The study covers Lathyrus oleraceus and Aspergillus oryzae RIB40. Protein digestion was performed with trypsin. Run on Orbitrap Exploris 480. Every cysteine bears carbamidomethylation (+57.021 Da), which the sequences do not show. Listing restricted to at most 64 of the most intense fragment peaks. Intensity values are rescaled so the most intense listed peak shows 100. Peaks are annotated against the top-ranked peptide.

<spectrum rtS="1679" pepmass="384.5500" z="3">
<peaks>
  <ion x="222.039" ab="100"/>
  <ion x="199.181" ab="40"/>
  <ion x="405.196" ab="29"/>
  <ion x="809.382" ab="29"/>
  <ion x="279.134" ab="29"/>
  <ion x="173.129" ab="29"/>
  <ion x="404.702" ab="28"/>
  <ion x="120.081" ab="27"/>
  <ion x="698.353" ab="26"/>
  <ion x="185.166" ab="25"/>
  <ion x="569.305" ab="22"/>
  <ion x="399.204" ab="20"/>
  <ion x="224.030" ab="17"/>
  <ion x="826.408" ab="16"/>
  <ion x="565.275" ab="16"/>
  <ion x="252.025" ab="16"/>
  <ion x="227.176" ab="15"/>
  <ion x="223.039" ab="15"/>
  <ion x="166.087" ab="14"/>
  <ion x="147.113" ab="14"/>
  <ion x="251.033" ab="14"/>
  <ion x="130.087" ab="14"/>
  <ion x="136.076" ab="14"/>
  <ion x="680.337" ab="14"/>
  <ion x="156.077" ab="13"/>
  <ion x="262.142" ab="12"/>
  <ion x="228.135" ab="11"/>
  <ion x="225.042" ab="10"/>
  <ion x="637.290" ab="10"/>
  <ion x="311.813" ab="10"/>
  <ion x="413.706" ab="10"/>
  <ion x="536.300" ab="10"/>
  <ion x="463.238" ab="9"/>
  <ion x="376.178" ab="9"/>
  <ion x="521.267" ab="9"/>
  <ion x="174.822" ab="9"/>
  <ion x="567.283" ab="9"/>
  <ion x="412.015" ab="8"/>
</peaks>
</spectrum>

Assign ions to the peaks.
y_1-NH3 = 130.087 | y_1 = 147.113 | a_2 = 199.181 | b_2 = 227.176 | int VQ = 228.135 | y_2 = 262.142 | y_3 = 399.204 | y_7-H2O(2+) = 404.702 | y_7-NH3(2+) = 405.196 | y_7(2+) = 413.706 | y_8(2+) = 463.238 | y_5 = 569.305 | y_6-H2O = 680.337 | y_6 = 698.353 | y_7-NH3 = 809.382 | y_7 = 826.408

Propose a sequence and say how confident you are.
ILVQEGIHDK
ID confidence: very strong, 99%

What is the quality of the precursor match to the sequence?
m/z calculated: 384.5522. Resulting error: -5.6 ppm.

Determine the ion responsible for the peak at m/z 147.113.
Ion y_1 is the peak at m/z 147.113: the last residue (K), charge 1+.